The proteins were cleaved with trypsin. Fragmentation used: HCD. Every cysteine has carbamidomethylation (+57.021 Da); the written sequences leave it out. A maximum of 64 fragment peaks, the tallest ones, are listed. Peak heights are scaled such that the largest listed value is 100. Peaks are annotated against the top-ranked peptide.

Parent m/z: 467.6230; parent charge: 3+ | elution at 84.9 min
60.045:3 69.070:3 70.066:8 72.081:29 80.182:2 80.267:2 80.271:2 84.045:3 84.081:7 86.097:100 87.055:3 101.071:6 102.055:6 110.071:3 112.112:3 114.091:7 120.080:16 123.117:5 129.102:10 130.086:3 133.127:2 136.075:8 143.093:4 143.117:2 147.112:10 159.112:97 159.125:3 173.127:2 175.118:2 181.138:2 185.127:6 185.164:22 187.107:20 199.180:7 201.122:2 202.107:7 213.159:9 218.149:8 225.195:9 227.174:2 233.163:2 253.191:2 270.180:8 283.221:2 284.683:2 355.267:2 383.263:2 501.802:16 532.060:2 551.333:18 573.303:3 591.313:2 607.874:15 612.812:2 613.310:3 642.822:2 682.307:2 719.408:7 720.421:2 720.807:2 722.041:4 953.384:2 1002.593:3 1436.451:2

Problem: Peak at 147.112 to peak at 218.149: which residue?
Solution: Between the peaks lies a gap of 71.037, matching alanine (A), for which the residue mass is 71.037.

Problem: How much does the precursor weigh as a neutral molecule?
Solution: First m/z − 1.00728, then × 3: 1399.847 Da.

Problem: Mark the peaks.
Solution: 147.112: y1 | 218.149: y2 | 591.313: y5 | 719.408: y6 | 1002.593: y9 | 501.802: y9++ | 551.333: y10++ | 607.874: y11++ | 187.107: b2 | 129.102: y1-H2O | 130.086: y1-NH3 | 201.122: y2-NH3 | 573.303: y5-H2O | 60.045: a1 | 159.112: a2 | 185.127: internal IA | 185.164: internal VI-CO | 199.180: internal LI-CO | 213.159: internal VI | 227.174: internal LI | 270.180: internal IVG | 355.267: internal LIK | 383.263: internal IVGL | 72.081: immonium V | 84.045: immonium E-H2O | 84.081: immonium K-NH3 | 86.097: immonium L/I | 102.055: immonium E

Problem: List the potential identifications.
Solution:
1) SVIVGLIKEMIAK 99%

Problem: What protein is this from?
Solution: Ubiquitin-conjugating enzyme E2 variant 3 (UEVLD, Q8IX04), residues 122 to 134.

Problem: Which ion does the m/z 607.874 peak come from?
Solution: m/z 607.874 is y11++: the last 11 residues (IVGLIKEMIAK), charge 2+.

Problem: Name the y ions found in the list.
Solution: y1, y2, y5, y6, y9, y10 and y11.

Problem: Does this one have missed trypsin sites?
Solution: 1, after K8.